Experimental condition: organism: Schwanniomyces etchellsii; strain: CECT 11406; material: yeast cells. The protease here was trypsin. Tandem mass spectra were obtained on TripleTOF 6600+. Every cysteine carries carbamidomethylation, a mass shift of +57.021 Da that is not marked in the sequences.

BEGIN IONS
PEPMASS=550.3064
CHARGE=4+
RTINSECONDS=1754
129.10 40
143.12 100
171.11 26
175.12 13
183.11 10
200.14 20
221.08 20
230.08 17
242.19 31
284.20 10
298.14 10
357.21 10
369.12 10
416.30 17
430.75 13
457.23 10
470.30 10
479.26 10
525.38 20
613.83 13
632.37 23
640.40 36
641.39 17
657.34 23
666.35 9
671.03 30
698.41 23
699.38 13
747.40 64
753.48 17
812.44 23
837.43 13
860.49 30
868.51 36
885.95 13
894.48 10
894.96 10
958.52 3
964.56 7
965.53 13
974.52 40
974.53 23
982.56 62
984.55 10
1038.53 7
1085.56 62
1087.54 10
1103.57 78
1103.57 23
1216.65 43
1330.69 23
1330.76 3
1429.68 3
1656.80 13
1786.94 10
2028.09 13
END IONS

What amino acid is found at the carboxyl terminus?
R = arginine.

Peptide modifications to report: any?
Modifications to report: none.

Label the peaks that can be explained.
- 143.12: a2+
- 171.11: b2+
- 175.12: y1+
- 200.14: y3-NH3++
- 230.08: internal DN
- 242.19: internal IK
- 284.20: b3+
- 357.21: internal KID
- 416.30: y3+
- 430.75: y7++
- 457.23: internal IDLD
- 470.30: internal IKID
- 479.26: y8-NH3++
- 525.38: b5+
- 632.37: y5+
- 640.40: b6+
- 657.34: y11-NH3++
- 747.40: y6+
- 753.48: b7+
- 837.43: y14++
- 860.49: y7+
- 868.51: b8+
- 964.56: b9-H2O+
- 965.53: b9-NH3+
- 974.53: y8+
- 982.56: b9+
- 1085.56: y9-H2O+
- 1103.57: y9+
- 1216.65: y10+
- 1330.69: y11+
- 1656.80: y14-NH3+
- 1786.94: y15+
- 2028.09: y17+

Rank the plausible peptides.
GIIKIDLDNLENLDTDKLR
Estimated confidence: 0.99

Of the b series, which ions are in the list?
b2, b3, b5, b6, b7, b8 and b9.